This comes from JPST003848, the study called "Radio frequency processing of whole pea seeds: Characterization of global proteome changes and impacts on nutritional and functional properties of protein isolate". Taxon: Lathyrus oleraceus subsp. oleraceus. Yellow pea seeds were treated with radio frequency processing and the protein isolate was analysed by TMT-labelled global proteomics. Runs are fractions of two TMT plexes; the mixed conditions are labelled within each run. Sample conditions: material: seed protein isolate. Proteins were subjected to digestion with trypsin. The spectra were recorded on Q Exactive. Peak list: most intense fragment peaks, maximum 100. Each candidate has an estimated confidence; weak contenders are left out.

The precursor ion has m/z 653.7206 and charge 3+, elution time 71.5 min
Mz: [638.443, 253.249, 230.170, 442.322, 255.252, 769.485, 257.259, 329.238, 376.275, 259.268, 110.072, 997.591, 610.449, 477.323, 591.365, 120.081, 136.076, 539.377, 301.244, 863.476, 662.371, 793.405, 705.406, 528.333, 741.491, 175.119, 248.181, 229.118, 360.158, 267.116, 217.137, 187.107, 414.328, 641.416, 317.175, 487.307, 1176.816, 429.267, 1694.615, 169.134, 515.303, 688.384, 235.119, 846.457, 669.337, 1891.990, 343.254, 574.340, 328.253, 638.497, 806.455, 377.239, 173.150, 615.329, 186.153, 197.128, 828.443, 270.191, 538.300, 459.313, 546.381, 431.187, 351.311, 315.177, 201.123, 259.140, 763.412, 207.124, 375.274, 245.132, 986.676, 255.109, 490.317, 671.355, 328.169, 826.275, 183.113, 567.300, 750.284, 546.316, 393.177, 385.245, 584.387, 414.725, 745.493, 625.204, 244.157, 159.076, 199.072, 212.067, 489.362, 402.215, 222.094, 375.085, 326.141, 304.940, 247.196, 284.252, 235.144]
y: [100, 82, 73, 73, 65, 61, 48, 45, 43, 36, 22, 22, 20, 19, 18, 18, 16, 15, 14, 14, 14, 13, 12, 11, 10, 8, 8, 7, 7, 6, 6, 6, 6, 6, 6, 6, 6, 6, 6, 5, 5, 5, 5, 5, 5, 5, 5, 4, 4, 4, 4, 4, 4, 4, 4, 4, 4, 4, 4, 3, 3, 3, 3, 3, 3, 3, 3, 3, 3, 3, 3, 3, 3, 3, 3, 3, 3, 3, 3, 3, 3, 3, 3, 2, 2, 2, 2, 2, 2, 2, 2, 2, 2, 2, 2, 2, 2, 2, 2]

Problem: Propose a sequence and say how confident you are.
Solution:
1) [TMT6plex]-VLPVMIDVGTNNTK[TMT6plex] - 99%

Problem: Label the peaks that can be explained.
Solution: 159.076: int GT | 169.134: int PV-CO | 197.128: int PV | 201.123: int ID-CO | 217.137: int MI-CO | 229.118: int ID | 230.170: cleaved tag | 245.132: int MI | 301.244: a1+ | 328.169: int PVM | 329.238: b1+ | 360.158: int MID | 376.275: y1+ | 414.328: a2+ | 431.187: int TNNT | 442.322: b2+ | 459.313: y2-H2O+ | 477.323: y2+ | 539.377: b3+ | 574.340: y3-NH3+ | 591.365: y3+ | 610.449: a4+ | 638.443: b4+ | 688.384: y4-NH3+ | 705.406: y4+ | 741.491: a5+ | 769.485: b5+ | 806.455: y5+ | 846.457: y6-NH3+ | 863.476: y6+ | 997.591: b7+